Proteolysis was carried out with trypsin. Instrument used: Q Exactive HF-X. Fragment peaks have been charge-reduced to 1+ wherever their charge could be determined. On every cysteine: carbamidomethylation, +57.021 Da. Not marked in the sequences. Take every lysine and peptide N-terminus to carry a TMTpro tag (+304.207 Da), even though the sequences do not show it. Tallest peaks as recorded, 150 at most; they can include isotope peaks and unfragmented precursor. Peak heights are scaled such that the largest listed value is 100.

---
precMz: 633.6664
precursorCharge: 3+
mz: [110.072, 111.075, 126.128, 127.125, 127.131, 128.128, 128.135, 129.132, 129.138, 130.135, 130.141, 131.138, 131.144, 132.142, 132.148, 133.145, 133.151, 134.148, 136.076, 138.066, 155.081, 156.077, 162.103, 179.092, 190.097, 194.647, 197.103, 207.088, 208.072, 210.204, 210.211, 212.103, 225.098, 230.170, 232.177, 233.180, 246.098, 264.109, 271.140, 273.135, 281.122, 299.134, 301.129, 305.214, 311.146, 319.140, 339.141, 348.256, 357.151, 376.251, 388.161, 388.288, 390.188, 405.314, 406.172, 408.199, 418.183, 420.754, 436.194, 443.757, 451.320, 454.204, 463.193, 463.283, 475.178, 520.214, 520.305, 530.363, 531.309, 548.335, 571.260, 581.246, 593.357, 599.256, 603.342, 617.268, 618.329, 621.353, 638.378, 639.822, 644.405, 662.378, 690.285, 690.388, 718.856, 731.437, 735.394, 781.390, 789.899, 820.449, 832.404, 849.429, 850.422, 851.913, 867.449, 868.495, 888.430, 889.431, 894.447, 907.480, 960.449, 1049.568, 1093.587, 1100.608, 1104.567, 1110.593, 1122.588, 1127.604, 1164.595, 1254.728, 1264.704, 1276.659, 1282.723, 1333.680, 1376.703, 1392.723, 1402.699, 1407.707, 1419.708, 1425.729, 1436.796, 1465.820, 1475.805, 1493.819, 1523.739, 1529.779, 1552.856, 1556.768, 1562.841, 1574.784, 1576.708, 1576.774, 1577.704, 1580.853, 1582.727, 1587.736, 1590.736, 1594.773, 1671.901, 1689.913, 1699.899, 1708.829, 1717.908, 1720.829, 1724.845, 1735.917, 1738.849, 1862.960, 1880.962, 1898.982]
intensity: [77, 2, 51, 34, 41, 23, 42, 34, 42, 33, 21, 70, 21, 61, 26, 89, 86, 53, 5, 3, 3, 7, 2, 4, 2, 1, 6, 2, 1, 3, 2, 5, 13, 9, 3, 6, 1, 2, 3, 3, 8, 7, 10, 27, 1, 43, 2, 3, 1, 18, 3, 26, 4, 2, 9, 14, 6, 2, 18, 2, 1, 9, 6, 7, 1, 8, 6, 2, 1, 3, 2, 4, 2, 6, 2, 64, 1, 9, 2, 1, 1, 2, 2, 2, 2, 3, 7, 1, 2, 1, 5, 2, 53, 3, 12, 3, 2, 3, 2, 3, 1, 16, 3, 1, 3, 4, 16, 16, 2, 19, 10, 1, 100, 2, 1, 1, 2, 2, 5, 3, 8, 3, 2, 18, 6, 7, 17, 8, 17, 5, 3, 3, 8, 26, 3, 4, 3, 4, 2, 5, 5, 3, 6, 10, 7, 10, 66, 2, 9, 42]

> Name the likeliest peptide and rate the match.
1) ASGTNDKPGGSHY, 0.99

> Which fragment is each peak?
110.072: imm H, 111.075: imm H isotope, 126.128: reporter, 127.125: reporter, 127.131: reporter, 128.128: reporter, 128.135: reporter, 129.132: reporter, 129.138: reporter, 130.135: reporter, 130.141: reporter, 131.138: reporter, 131.144: reporter, 132.142: reporter, 132.148: reporter, 133.145: reporter, 133.151: reporter, 134.148: reporter, 136.076: imm Y, 155.081: PG internal, 197.103: SH-CO internal, 207.088: SH-H2O internal, 212.103: PGG internal, 225.098: SH internal, 299.134: PGGS internal, 301.129: y2-H2O, 305.214: tag ion, 319.140: y2, 339.141: GGSH internal, 348.256: a1, 376.251: b1, 388.161: y3-H2O, 406.172: y3, 436.194: PGGSH internal, 463.193: y4, 463.283: b2, 520.214: y5, 520.305: b3, 530.363: KP internal, 548.335: DK internal, 593.357: a4, 599.256: y6-H2O, 603.342: b4-H2O, 617.268: y6, 621.353: b4, 639.822: y9^2, 644.405: KPGG internal, 662.378: NDK internal, 690.388: b8^2, 718.856: y11^2, 735.394: b5, 832.404: b6-H2O, 850.422: b6, 1049.568: y7, 1164.595: y8, 1254.728: a7, 1264.704: b7-H2O, 1282.723: b7, 1436.796: b9, 1465.820: a10, 1475.805: b10-H2O, 1493.819: b10, 1523.739: y12, 1552.856: a11, 1562.841: b11-H2O, 1580.853: b11, 1689.913: a12, 1699.899: b12-H2O, 1717.908: b12, 1898.982: precursor